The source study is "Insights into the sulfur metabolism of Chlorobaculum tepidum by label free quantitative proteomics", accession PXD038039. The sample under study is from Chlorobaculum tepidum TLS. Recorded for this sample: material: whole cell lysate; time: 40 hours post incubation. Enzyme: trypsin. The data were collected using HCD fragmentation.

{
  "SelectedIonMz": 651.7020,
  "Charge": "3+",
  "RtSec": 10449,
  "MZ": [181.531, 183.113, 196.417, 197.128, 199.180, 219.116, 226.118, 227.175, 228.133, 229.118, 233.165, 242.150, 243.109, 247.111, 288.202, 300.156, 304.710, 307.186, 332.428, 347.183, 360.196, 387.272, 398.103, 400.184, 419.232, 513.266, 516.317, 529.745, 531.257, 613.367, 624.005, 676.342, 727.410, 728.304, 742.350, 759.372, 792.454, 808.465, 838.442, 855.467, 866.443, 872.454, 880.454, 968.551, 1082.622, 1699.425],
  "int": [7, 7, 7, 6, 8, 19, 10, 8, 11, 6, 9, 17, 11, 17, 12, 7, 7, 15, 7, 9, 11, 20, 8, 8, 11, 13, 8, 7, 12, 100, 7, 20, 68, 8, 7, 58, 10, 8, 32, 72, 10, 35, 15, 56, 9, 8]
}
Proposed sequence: M[Oxidation]VINGLDILLQNPEVLR [0.99]
Modifications: oxidation on M1
Molecular formula: C86H149N23O26S
Calculated mass: 1952.0765 Da
Explained intensity: 77%
Cleavages seen: 12 of 16
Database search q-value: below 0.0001
Assignments:
m/z 288.202: y2
m/z 387.272: y3
m/z 516.317: y4
m/z 613.367: y5
m/z 307.186: y5++
m/z 727.410: y6
m/z 855.467: y7
m/z 968.551: y8
m/z 247.111: b2
m/z 360.196: b3
m/z 531.257: b5
m/z 759.372: b7
m/z 872.454: b8
m/z 838.442: y7-NH3
m/z 419.232: y7-H2O++
m/z 183.113: b2-CH4SO
m/z 742.350: b7-NH3
m/z 219.116: a2
m/z 199.180: int. IL-CO
m/z 227.175: int. IL
m/z 228.133: int. IN
m/z 229.118: int. LD
m/z 242.150: int. LQ
m/z 243.109: int. QN
m/z 400.184: int. NGLD